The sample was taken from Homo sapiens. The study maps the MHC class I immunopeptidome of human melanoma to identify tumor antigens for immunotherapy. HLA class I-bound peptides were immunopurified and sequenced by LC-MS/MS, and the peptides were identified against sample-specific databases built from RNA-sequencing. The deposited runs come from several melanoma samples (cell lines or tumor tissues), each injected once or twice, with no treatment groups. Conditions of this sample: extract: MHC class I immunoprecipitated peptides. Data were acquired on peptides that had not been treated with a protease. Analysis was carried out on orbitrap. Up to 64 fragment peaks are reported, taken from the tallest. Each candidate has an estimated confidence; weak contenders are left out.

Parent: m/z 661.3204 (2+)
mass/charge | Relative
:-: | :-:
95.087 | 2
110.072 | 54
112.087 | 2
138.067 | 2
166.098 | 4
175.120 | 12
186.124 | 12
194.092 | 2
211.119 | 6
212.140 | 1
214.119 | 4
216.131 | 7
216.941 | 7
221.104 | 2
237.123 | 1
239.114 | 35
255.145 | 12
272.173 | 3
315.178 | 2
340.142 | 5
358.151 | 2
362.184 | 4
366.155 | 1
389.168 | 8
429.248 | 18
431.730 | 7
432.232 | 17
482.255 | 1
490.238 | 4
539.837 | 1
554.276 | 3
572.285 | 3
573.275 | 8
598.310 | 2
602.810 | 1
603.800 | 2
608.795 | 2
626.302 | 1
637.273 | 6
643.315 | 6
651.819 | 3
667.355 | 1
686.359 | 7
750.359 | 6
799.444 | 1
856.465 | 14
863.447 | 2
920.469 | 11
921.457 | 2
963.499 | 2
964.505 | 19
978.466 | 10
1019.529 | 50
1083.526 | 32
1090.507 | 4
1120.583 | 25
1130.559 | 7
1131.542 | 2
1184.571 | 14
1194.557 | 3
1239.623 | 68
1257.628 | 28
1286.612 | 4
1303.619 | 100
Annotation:
ion	m/z
immonium H	110.072
immonium R-NH3	112.087
y1	175.120
a2	211.119
b2-H2O	221.104
b2	239.114
y8²⁺	432.232
y5	490.238
b5-H2O	554.276
b5	572.285
y6-CH4SO	573.275
y6	637.273
b6-H2O	667.355
y7-CH4SO	686.359
y7	750.359
y8-CH4SO	799.444
y9-CH4SO	856.465
y8	863.447
y9	920.469
y10-CH4SO	1019.529
y10	1083.526
y11-CH4SO	1120.583
y11	1184.571
Assignment: HTYGLIM[Oxidation]GGSNR (secure, 99%)
Calculated monoisotopic mass: 1320.6245 Da
Mass error: +1.3 ppm
Matched intensity: 46%
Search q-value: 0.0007
Taxon: Homo sapiens
Precursor neutral mass: 1320.626 Da